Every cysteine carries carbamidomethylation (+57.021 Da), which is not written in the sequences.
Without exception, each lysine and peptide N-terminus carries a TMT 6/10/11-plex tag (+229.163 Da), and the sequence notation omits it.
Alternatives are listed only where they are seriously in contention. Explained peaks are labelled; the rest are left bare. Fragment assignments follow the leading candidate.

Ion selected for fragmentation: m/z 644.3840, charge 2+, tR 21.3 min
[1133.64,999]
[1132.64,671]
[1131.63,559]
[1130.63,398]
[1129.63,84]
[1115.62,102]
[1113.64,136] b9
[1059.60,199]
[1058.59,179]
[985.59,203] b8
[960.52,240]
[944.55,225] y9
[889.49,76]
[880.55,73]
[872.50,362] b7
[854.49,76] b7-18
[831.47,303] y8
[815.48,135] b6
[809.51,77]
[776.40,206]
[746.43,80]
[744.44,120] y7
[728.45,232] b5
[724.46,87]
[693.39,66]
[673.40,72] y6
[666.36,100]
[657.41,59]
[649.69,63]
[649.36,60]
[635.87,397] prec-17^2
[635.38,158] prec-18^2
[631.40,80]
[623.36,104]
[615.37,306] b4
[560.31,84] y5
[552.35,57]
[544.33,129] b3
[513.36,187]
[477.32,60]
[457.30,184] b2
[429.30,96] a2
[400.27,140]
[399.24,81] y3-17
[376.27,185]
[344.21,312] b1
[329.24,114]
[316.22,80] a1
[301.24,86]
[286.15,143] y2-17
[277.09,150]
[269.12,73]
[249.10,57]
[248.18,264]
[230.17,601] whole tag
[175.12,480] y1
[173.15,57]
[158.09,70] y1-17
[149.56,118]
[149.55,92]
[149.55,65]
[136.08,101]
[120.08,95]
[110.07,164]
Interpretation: NLSALSGLQR
Certainty: 0.99
Modifications: only the fixed ones | Molecular formula: C52[13C]4H99N16[15N]O17 | Calculated monoisotopic mass: 1286.7509 Da | Bond coverage: 9 of 9 | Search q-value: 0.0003 | Protein: Sec39 domain-containing protein (CTHT_0065010, G0SG47) | Observed mass: 1286.753 Da

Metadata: organism=Thermochaetoides thermophila. Conditions of this sample: strain: CGMCC 3.17990; material: mycelium; medium: CCM medium; time: 3 days growth; temperature: 30, 50 and 55 °C mixed in one TMT set; fraction: 13. enzyme=trypsin. Precursors were fragmented using HCD; instrument: Q Exactive Plus.